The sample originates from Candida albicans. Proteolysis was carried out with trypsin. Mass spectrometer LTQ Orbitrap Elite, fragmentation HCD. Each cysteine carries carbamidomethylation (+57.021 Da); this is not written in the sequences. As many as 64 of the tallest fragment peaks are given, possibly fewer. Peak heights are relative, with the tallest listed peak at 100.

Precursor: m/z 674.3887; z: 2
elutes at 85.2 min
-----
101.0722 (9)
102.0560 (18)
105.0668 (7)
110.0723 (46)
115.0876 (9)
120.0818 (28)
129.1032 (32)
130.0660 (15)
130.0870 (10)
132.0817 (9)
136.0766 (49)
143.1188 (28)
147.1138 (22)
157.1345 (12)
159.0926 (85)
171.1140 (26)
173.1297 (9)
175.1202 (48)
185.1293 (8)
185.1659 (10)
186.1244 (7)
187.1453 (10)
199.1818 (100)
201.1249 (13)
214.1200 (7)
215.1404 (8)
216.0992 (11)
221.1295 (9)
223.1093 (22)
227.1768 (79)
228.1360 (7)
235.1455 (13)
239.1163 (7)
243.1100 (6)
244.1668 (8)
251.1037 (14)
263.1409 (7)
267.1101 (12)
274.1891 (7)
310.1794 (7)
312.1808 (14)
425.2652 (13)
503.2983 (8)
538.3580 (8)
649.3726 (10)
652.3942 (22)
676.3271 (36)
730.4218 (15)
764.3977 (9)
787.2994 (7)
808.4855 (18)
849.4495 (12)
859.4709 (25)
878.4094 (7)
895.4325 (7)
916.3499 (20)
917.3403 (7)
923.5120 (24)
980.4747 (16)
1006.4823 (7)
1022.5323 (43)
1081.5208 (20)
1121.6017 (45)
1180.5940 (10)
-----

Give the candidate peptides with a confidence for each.
IIVYENLNTIR, probability 99%

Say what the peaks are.
immonium E 102.0560 | immonium Y 136.0766 | y1 175.1202 | a2 199.1818 | b2 227.1768 | y4 503.2983 | y6 730.4218 | y7 859.4709 | y8 1022.5323 | y9 1121.6017

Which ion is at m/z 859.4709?
The signal at m/z 859.4709 corresponds to y7, namely the last 7 residues (ENLNTIR), charge 1+.